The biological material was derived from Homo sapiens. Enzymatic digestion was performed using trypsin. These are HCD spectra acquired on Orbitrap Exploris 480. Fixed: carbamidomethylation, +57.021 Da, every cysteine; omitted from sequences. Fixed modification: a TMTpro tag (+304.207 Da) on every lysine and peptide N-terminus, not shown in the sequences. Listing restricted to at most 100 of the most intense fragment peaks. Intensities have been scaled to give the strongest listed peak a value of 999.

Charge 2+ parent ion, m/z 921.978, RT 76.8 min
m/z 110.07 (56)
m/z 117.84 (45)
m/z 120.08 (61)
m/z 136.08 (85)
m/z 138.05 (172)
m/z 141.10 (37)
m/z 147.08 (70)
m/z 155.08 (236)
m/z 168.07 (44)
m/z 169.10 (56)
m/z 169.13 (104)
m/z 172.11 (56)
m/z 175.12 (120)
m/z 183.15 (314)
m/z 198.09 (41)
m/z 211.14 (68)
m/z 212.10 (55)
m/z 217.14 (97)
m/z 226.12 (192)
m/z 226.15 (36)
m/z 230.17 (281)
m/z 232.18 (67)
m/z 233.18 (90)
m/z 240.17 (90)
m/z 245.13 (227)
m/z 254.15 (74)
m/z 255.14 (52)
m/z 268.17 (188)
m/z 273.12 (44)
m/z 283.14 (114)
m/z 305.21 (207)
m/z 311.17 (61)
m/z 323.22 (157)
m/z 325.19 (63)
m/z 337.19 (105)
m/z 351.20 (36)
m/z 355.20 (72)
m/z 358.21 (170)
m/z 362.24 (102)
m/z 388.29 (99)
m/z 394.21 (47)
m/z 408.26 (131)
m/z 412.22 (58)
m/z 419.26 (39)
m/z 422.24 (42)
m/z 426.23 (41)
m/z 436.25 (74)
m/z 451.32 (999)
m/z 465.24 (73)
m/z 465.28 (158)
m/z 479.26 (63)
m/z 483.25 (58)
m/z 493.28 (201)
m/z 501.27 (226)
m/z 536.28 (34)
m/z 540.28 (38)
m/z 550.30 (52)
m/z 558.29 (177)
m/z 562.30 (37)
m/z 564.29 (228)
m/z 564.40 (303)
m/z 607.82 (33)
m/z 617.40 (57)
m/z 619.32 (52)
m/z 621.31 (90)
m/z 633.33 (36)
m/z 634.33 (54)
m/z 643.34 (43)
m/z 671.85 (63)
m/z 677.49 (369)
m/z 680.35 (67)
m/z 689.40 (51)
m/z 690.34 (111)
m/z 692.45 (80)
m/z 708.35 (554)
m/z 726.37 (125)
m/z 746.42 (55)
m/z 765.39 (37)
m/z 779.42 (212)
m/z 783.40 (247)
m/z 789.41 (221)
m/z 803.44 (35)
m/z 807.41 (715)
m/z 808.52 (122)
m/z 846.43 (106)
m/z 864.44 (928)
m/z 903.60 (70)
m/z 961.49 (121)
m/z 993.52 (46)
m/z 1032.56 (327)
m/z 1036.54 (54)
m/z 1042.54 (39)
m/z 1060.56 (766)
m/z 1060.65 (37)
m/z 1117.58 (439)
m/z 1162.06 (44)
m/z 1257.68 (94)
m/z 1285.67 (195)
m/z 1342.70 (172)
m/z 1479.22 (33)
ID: GSDGSVGPVGPAGPIGSAG
Certainty: firm
Chemical formula: C72[13C]7H128N20[15N]2O28 | Bond coverage: 12 of 18 | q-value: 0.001 | Source protein: Collagen alpha-2(I) chain (COL1A2, P08123) | Protein positions: 235-253 | Cleavage: one end was not made by the enzyme | Residues the ladder does not order: S2-D3, P11-A12, P14-S17, A18-G19
What each peak is:
| m/z | ion |
|---|---|
| 141.10 | int. PA-CO |
| 147.08 | y2 |
| 155.08 | int. GP |
| 169.10 | int. PA |
| 183.15 | int. PI-CO |
| 211.14 | int. PI |
| 226.12 | int. GPA |
| 254.15 | int. VGP |
| 268.17 | int. GPI |
| 273.12 | y4-H2O |
| 283.14 | int. GPAG |
| 305.21 | intact tag |
| 311.17 | int. GPVG |
| 325.19 | int. VGPA |
| 351.20 | int. PVGP |
| 355.20 | int. PIGS |
| 362.24 | b1 |
| 422.24 | int. PVGPA |
| 426.23 | int. PIGSA |
| 436.25 | int. PAGPI |
| 479.26 | int. PVGPAG |
| 483.25 | y6-H2O |
| 493.28 | int. PAGPIG |
| 501.27 | y6 |
| 540.28 | y7-H2O |
| 558.29 | y7 |
| 564.29 | b3 |
| 621.31 | b4 |
| 680.35 | a5 |
| 690.34 | b5-H2O |
| 708.35 | b5 |
| 726.37 | y9 |
| 765.39 | y10-H2O |
| 779.42 | a6 |
| 783.40 | y10 |
| 789.41 | b6-H2O |
| 807.41 | b6 |
| 846.43 | b7-H2O |
| 864.44 | b7 |
| 961.49 | b8 |
| 1032.56 | a9 |
| 1036.54 | y13 |
| 1042.54 | b9-H2O |
| 1060.56 | b9 |
| 1117.58 | b10 |
| 1257.68 | a12 |
| 1285.67 | b12 |
| 1342.70 | b13 |